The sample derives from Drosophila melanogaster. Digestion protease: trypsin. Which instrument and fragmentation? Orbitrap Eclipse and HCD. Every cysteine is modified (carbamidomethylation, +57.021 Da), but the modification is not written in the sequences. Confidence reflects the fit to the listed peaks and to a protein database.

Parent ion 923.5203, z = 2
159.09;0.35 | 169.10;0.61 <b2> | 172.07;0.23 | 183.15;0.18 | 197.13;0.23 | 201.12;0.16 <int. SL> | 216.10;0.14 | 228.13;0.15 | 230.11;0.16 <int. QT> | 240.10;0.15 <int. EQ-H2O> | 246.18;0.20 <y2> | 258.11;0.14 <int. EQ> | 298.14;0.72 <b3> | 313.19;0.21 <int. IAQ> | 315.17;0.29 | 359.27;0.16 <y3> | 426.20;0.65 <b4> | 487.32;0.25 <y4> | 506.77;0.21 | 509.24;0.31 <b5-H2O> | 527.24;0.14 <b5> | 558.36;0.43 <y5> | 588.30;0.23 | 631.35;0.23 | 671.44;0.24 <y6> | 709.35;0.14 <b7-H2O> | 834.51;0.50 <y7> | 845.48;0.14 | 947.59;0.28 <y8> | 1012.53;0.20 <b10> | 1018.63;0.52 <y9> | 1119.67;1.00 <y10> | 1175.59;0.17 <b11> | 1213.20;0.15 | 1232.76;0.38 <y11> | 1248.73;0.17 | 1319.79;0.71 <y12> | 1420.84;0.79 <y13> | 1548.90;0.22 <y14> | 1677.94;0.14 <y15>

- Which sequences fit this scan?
  PAEQTSLTALYIAQLVK (0.99)

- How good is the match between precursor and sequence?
  The m/z calculates to 923.5197, so the error is +0.7 ppm.